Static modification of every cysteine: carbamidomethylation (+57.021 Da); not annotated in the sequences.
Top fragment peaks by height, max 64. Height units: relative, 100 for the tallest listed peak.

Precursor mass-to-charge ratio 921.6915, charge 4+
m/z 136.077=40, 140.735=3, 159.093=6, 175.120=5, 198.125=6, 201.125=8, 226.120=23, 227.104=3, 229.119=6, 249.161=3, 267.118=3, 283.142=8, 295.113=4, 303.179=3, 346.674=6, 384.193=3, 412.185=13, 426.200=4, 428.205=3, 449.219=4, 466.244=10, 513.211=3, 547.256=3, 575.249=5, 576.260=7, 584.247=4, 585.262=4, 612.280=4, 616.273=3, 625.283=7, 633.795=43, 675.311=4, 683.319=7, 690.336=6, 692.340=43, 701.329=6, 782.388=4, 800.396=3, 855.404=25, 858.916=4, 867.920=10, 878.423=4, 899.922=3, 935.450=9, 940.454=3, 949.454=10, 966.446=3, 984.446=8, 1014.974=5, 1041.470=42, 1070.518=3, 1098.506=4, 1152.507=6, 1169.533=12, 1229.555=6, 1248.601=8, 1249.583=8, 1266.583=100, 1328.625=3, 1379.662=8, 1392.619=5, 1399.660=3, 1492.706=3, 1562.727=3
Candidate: VEGGTWAVYERPNFAGYMYILPQGEYPEYQR
Conf.: 0.99
Close rivals: n/a
Theoretical neutral mass: 3682.7191 Da; Precursor error: +4.8 ppm; Bonds covered: 17 of 30; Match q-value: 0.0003; Residues whose order the peaks leave open: V1-E2, G3-A7, Y9-R11, P12-G16, Y19-I20, P27-E28
Peak assignments: 1266.583 -> y10, 633.795 -> y10^2, 692.340 -> y5, 1041.470 -> y8, 136.077 -> immonium Y, 855.404 -> y6, 226.120 -> internal PQ, 412.185 -> internal PQGE, 1169.533 -> y9, 466.244 -> y3, 949.454 -> b17^2, 867.920 -> b16^2, 984.446 -> y7, 1379.662 -> y11, 283.142 -> internal PQG, 1248.601 -> b11, 201.125 -> a2, 683.319 -> b7-H2O, 625.283 -> y10-NH3^2, 576.260 -> y9-H2O^2, 159.093 -> immonium W, 346.674 -> y5^2, 1152.507 -> y9-NH3, 198.125 -> internal PQ-CO, 229.119 -> b2, 690.336 -> y11^2, 701.329 -> b7, 175.120 -> y1, 1014.974 -> b18^2, 575.249 -> internal PQGEY, 675.311 -> y5-NH3, 295.113 -> internal YM, 782.388 -> b8-H2O, 612.280 -> b6-H2O, 426.200 -> b5-H2O, 449.219 -> y3-NH3, 858.916 -> b16-H2O^2, 585.262 -> y9^2, 800.396 -> b8, 303.179 -> y2, 940.454 -> b17-H2O^2, 267.118 -> internal YM-CO, 227.104 -> internal PE, 428.205 -> y6^2, 1328.625 -> b12-NH3

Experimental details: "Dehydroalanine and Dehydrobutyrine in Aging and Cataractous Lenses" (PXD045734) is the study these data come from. Derived from Homo sapiens. Sample details: material: lens fiber cells; extract: urea-insoluble fraction. The digestion used trypsin. The instrument was Q Exactive, and the fragmentation method was HCD.